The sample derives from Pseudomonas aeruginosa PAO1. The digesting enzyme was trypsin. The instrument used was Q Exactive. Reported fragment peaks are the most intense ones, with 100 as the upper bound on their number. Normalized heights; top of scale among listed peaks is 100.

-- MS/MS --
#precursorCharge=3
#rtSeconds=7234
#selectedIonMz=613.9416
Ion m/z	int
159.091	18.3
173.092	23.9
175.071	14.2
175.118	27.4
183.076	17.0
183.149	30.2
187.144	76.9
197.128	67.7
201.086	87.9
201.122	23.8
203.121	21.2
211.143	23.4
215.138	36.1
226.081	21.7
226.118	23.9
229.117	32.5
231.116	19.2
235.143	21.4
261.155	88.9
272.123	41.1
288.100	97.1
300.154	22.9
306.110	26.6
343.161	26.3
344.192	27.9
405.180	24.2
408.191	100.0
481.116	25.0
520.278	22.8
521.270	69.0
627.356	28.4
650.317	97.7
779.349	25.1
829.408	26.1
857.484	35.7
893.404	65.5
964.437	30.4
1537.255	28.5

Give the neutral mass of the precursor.
1838.803 Da, which is the difference m/z − 1.00728 multiplied by 3.

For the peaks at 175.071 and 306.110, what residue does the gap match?
A residue mass of 131.040, that of methionine (M), matches the observed gap of 131.039.

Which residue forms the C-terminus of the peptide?
Lysine (K).

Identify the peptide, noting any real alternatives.
SSMVEAAAEANEELM[Oxidation]NK - 0.99

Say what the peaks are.
int(EA-CO) (173.092), b2 (175.071), int(EA-H2O) (183.076), int(EA) (201.086), int(VE-CO) (201.122), int(MV-CO) (203.121), int(VE) (229.117), int(MV) (231.116), y2 (261.155), int(EAA) (272.123), b3-H2O (288.100), int(VEA) (300.154), b3 (306.110), int(EAAA) (343.161), y3-CH4SO (344.192), b4 (405.180), y3 (408.191), y4 (521.270), y5 (650.317), y7-CH4SO (829.408), y7 (893.404), y8 (964.437)

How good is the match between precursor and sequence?
The deviation from the calculated m/z of 613.9415 is +0.2 ppm.

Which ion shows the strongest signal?
Peak m/z 408.191 -> y3: the last 3 residues (MNK), charge 1+.

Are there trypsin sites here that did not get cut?
No.

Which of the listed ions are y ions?
y2, y3, y4, y5, y7 and y8.